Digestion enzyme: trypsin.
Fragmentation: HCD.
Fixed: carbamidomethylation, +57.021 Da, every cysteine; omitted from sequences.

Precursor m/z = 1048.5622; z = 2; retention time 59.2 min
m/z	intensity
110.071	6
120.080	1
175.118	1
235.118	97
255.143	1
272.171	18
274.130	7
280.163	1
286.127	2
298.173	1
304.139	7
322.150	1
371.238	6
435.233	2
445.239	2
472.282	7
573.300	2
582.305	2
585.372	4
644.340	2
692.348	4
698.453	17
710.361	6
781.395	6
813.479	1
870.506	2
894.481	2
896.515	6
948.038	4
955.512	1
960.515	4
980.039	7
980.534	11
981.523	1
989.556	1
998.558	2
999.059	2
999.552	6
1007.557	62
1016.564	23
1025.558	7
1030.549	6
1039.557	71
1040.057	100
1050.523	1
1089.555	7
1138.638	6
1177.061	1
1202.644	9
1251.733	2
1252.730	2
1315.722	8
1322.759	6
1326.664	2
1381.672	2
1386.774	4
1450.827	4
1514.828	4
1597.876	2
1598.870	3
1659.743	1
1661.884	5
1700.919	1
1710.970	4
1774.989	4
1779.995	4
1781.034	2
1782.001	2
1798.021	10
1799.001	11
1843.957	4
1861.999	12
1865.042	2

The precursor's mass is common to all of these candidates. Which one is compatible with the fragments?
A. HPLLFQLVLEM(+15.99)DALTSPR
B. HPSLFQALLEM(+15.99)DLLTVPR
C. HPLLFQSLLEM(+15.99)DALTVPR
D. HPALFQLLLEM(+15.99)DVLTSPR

B, i.e. HPSLFQALLEM(+15.99)DLLTVPR. Matched b and y ions by option: 5 for A, 25 for B, 8 for C and 5 for D.

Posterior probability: 0.99
Peak identities: y1 +R 175.118, y2 +P 272.171, y3 +V 371.238, y4 +T 472.282, y5 +L 585.372, y6 +L 698.453, y7 +D 813.479, y8 +M(+15.99) 960.515, y9 +E 1089.555, y10 +L 1202.644, y11 +L 1315.722, y12 +A 1386.774, y13 +Q 1514.828, y14 +F 1661.884, y15 +L 1774.989, y16 +S 1861.999, y17++ +P 980.039, b2 +HP 235.118, b3 +S 322.150, b4 +L 435.233, b5 +F 582.305, b6 +Q 710.361, b7 +A 781.395, b8 +L 894.481, b9 +L 1007.557, y2-NH3 255.143, y8-CH4SO 896.515, y9-CH4SO 1025.558, y10-CH4SO 1138.638, y11-CH4SO 1251.733, y12-CH4SO 1322.759, y13-CH4SO 1450.827, y15-CH4SO 1710.970, y17-CH4SO++ 948.038, b3-H2O 304.139, b6-H2O 692.348, b9-H2O 989.556, p-CH4SO++ 1016.564, p-H2O++ 1039.557, p-NH3++ 1040.057, int. PSL-H2O 280.163, int. PSL 298.173, int. PSLFQ 573.300, int. PSLFQA 644.340, imm H 110.071, imm F 120.080, y17++ isotope 980.534, y11-CH4SO isotope 1252.730